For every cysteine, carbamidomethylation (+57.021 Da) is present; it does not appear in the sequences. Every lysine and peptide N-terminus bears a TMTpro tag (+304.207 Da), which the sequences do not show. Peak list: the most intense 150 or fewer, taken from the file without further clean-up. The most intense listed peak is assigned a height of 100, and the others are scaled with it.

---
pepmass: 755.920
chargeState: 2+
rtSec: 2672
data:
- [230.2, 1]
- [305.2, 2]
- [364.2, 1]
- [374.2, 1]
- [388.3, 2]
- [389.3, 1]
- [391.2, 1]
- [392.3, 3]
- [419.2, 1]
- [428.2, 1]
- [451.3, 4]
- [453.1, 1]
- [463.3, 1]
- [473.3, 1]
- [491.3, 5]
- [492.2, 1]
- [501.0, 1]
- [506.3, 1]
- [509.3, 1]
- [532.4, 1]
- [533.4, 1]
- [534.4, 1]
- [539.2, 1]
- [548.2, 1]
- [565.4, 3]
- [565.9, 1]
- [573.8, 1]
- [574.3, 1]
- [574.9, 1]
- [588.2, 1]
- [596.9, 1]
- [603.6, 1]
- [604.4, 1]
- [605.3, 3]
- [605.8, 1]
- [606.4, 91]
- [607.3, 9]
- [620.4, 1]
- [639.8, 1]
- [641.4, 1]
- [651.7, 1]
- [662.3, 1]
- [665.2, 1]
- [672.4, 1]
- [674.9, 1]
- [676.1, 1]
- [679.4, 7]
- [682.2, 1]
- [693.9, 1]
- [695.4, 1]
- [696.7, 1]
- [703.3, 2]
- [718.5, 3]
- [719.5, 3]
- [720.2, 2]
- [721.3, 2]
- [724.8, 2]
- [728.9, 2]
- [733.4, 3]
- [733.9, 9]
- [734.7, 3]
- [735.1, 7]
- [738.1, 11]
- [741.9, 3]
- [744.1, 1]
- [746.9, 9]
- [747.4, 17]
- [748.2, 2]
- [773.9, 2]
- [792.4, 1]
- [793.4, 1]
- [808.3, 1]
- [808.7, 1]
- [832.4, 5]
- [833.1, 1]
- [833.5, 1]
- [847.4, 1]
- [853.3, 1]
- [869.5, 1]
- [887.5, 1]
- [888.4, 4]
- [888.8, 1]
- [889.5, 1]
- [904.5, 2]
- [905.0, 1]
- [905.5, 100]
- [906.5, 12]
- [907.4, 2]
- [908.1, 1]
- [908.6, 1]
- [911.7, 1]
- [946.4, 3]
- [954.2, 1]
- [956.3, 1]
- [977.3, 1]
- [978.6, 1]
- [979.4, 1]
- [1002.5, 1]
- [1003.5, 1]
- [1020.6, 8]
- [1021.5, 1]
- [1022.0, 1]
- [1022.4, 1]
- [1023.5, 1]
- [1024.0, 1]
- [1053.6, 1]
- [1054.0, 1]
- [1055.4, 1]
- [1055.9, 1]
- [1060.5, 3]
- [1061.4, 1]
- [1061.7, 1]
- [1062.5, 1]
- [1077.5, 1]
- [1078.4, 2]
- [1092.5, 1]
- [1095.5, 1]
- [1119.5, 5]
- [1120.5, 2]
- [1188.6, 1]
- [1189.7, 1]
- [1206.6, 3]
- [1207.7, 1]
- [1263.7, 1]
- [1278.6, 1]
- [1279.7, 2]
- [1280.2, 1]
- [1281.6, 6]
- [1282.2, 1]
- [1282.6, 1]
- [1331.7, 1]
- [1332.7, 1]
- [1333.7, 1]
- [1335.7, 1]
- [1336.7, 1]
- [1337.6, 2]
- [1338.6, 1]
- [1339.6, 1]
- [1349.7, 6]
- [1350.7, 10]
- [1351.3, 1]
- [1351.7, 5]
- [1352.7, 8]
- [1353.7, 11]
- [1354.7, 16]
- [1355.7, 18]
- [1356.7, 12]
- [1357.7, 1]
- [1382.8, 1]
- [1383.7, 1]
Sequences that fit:
#1 SVDPENNK [99%]
Mods: only the fixed ones; Order taken from the database: P4-E5
Annotation: 392.3 -> b1, 451.3 -> y1, 491.3 -> b2, 492.2 -> b2 M+1, 565.4 -> y2, 606.4 -> b3, 607.3 -> b3 M+1, 679.4 -> y3, 746.9 -> precursor-H2O^2+, 832.4 -> b5, 888.4 -> y5-NH3, 905.5 -> y5, 906.5 -> y5 M+1, 946.4 -> b6, 1020.6 -> y6, 1021.5 -> y6 M+1, 1060.5 -> b7, 1061.4 -> b7 M+1, 1119.5 -> y7, 1120.5 -> y7 M+1

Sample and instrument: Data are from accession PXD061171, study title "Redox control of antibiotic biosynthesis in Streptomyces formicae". The sample was taken from Streptomyces formicae. Recorded for this sample: material: whole-cell biomass; medium: SFM agar; time: 5 days growth. The protein sample was treated with trypsin for digestion. Data were collected with CID fragmentation on Orbitrap Eclipse. Fragment m/z values are accurate only to about 0.5.